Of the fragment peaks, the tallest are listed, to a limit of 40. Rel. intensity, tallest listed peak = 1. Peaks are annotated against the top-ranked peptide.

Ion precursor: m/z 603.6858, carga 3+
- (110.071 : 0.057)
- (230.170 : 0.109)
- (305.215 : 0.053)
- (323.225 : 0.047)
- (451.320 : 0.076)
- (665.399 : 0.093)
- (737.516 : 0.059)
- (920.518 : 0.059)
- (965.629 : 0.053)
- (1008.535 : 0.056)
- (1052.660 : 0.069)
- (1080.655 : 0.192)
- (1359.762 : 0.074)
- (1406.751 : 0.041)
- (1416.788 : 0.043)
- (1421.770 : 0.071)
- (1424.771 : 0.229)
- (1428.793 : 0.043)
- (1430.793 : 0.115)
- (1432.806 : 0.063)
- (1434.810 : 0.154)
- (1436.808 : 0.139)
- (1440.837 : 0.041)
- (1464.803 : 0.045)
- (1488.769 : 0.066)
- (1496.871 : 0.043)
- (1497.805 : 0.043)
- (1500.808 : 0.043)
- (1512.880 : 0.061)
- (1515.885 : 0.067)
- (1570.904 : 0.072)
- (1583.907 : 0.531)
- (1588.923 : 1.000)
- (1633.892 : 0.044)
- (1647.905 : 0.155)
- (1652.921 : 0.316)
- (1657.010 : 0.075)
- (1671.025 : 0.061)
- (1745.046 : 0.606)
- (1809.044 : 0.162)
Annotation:
m/z 305.22: intact tag
m/z 451.32: y1
m/z 665.40: y3-64
m/z 737.52: b1
m/z 965.63: b3
m/z 1008.54: y6-64
m/z 1052.66: a4
m/z 1080.66: b4
m/z 1809.04: precursor
Assignment: [+304.2071]-K[+304.2071]VEDMM[+15.9949]K[+304.2071]
How sure: 0.40
Could also be: [+304.2071]-K[+304.2071]VEDM[+15.9949]MK[+304.2071] (0.35); [+304.2071]-K[+304.2071]EVDM[+15.9949]MK[+304.2071] (0.10)

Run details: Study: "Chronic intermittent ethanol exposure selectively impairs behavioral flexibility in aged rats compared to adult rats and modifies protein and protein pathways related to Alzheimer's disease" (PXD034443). Organism(s): Rattus norvegicus. Sample conditions: material: hippocampus; time: young adult (8 weeks old at start); tmt mix: ethanol gavage and water gavage rats; fraction: 6. Protein digestion was performed with trypsin. Which instrument? Q Exactive HF.